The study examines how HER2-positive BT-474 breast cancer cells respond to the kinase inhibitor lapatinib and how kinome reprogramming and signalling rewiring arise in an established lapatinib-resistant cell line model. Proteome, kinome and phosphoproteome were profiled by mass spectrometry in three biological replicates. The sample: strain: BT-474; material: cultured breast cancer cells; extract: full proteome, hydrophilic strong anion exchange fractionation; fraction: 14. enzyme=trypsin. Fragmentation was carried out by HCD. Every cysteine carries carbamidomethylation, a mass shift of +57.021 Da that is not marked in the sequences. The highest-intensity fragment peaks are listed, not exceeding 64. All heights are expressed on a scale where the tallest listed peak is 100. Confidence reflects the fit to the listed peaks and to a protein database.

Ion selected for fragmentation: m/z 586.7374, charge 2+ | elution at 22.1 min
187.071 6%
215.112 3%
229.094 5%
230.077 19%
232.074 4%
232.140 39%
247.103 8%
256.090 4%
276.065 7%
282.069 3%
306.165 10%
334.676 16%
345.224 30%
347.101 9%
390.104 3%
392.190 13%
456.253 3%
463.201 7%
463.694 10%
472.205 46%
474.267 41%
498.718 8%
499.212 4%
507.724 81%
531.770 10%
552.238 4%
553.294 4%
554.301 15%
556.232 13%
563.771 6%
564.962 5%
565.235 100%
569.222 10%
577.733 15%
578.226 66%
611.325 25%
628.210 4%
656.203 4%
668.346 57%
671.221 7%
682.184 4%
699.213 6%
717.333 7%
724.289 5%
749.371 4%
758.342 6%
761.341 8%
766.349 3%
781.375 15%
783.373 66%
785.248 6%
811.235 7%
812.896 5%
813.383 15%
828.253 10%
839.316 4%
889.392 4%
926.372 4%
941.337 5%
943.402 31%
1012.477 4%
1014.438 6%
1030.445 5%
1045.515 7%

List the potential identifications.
{"(carb)-DACDGHEIGR": "very strong, 99%"}

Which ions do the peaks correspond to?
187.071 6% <?>
215.112 3% <y2-NH3+>
229.094 5% <?>
230.077 19% <b2+>
232.074 4% <AC internal>
232.140 39% <y2+>
247.103 8% <?>
256.090 4% <?>
276.065 7% <CD internal>
282.069 3% <?>
306.165 10% <y5++>
334.676 16% <y6++>
345.224 30% <y3+>
347.101 9% <ACD internal>
390.104 3% <b3+>
392.190 13% <y7++>
456.253 3% <y4-H2O+>
463.201 7% <y8-H2O++>
463.694 10% <y8-NH3++>
472.205 46% <y8++>
474.267 41% <y4+>
498.718 8% <y9-H2O++>
499.212 4% <y9-NH3++>
507.724 81% <y9++>
531.770 10% <?>
552.238 4% <?>
553.294 4% <?>
554.301 15% <?>
556.232 13% <?>
563.771 6% <?>
564.962 5% <?>
565.235 100% <?>
569.222 10% <?>
577.733 15% <precursor-H2O++>
578.226 66% <precursor-NH3++>
611.325 25% <y5+>
628.210 4% <?>
656.203 4% <?>
668.346 57% <y6+>
671.221 7% <a6+>
682.184 4% <?>
699.213 6% <b6+>
717.333 7% <?>
724.289 5% <?>
749.371 4% <?>
758.342 6% <?>
761.341 8% <?>
766.349 3% <y7-NH3+>
781.375 15% <?>
783.373 66% <y7+>
785.248 6% <?>
811.235 7% <?>
812.896 5% <?>
813.383 15% <?>
828.253 10% <b7+>
839.316 4% <?>
889.392 4% <?>
926.372 4% <y8-NH3+>
941.337 5% <b8+>
943.402 31% <y8+>
1012.477 4% <?>
1014.438 6% <y9+>
1030.445 5% <?>
1045.515 7% <?>

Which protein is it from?
Nuclear pore complex protein Nup205 (NUP205, Q92621), residues 1484 to 1493.

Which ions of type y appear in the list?
y2, y3, y4, y5, y6, y7, y8 and y9.

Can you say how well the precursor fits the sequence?
Calculated m/z: 586.7411; error: -6.3 ppm.

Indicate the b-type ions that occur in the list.
b2, b3, b6, b7 and b8.